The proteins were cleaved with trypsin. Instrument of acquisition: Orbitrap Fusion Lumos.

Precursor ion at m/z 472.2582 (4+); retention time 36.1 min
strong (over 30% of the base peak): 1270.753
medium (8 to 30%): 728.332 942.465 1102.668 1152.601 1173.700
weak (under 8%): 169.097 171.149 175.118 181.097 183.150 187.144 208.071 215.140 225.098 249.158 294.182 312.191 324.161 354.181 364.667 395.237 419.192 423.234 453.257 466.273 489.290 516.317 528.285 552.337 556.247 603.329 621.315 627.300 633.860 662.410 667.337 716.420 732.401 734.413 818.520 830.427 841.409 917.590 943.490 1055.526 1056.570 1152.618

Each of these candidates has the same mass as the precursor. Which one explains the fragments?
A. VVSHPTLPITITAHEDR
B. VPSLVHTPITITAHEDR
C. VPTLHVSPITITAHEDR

A
The b and y ions that match come to 12 for A, 10 for B and 10 for C.

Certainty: confident, 99%
Peak identities: 175.118 (y1+), 419.192 (y3+), 556.247 (y4+), 728.332 (y6+), 364.667 (y6++), 841.409 (y7+), 942.465 (y8+), 528.285 (y9++), 1152.601 (y10+), 732.401 (y13++), 423.234 (b4+), 734.413 (b7+), 603.329 (b6-H2O+), 716.420 (b7-H2O+), 171.149 (a2+), 395.237 (a4+), 294.182 (int. PTL-H2O), 312.191 (int. PTL)